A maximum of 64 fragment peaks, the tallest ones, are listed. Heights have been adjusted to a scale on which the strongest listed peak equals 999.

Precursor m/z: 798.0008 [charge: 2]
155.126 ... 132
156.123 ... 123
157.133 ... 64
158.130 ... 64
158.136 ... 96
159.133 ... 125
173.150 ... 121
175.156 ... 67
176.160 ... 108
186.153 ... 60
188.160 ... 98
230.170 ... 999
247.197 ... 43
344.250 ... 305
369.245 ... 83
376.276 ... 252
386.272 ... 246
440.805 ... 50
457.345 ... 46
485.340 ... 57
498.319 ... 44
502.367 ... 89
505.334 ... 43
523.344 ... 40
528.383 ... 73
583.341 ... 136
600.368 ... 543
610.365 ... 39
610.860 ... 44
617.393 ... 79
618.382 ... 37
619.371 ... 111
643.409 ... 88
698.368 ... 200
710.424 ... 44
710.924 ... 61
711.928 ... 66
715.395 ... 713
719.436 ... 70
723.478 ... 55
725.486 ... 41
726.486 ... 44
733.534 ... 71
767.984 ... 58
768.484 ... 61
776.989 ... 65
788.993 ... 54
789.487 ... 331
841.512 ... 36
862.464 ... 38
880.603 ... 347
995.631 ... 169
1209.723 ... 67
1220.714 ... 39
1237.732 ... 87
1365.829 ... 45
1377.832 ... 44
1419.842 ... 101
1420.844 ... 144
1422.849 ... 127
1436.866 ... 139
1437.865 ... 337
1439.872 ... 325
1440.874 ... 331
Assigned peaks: {"230.170": "cleaved tag", "715.395": "b4+", "600.368": "b3+", "880.603": "y3+", "789.487": "p-NH3++", "376.276": "y1+", "386.272": "b1+", "698.368": "b4-NH3+", "995.631": "y4+", "583.341": "b3-NH3+", "733.534": "y2+", "1209.723": "y6+", "485.340": "b2+", "788.993": "p-H2O++", "457.345": "a2+", "498.319": "y4++", "610.365": "b6++", "862.464": "b5+"}
Best candidate: (tmt)-RVDDFK(tmt)K(tmt)
Estimated confidence: 99%
Not ruled out: none
Molecular formula: C64[13C]12H126N15[15N]3O18
Theoretical neutral mass: 1593.9811 Da
Precursor error: +3.7 ppm
Matched intensity: 49%
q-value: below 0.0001
Protein match: Caveolae-associated protein 1 (Cavin1, O54724)
Order not shown by the fragments: none

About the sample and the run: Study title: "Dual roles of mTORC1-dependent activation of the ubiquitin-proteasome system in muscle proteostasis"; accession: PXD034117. Species of origin: Mus musculus. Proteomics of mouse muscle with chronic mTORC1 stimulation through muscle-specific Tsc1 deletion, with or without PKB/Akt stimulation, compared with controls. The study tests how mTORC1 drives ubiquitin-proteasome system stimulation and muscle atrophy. Digestion was done with trypsin. Note that the instrument was Q Exactive HF.